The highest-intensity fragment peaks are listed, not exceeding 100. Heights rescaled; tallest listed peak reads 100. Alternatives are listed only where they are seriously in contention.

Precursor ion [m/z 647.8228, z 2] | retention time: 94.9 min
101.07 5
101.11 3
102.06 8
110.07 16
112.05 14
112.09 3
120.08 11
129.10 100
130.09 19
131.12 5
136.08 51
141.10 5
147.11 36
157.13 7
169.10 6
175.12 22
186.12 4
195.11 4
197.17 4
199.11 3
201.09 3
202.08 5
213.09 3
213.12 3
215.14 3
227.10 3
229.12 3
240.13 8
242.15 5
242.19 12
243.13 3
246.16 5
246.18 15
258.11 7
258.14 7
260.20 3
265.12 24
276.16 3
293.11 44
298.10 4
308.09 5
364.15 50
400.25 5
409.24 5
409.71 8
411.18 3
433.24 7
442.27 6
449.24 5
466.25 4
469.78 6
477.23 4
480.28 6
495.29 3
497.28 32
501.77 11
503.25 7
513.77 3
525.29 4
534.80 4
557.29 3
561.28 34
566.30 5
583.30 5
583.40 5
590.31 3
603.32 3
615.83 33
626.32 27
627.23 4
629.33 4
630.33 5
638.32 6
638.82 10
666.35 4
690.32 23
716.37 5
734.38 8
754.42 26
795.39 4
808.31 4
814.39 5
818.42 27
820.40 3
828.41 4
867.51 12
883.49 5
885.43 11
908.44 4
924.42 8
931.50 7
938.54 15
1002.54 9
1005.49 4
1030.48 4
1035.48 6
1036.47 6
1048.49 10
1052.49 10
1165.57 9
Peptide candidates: {"YEALKEPM(ox)AAR": "90%"}
PTMs: oxidation on M8; Molecular formula: C56H91N15O18S; Theoretical neutral mass: 1293.6387 Da; Precursor error: -5.9 ppm; Protein: Spectrin alpha chain, non-erythrocytic 1 (sptan1, A0A8M9PQF2); Position in protein: 766-776; Taxon: Danio rerio
Marked peaks:
  101.11 K immonium
  102.06 E immonium
  112.09 R-NH3 immonium
  136.08 Y immonium
  175.12 y1
  246.16 y2
  265.12 a2
  293.11 b2
  364.15 b3
  409.71 y7(2+)
  442.27 int. EALK
  449.24 a4
  466.25 y8(2+)
  469.78 y9-CH4SO(2+)
  477.23 b4
  497.28 y5-CH4SO
  501.77 y9(2+)
  557.29 y10-H2O(2+)
  561.28 y5
  615.83 precursor-CH4SO(2+)
  626.32 y6-CH4SO
  638.82 precursor-H2O(2+)
  690.32 y6
  716.37 b6-H2O
  734.38 b6
  754.42 y7-CH4SO
  814.39 b7-NH3
  818.42 y7
  931.50 y8
  938.54 y9-CH4SO
  1002.54 y9
Probably mixed in: KLQEEGEAYVK [z=2] - y1 147.11, b2 242.19, y2 246.18, y3 409.24, y4 480.28, y6 666.35, y7 795.39, b8 885.43, b9 1048.49, y9 1052.49, y10 1165.57

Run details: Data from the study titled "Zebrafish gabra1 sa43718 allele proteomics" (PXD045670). The origin of the sample is Danio rerio. The sample: material: whole brain homogenate. Protein digestion was performed with trypsin. Data were collected on Q Exactive.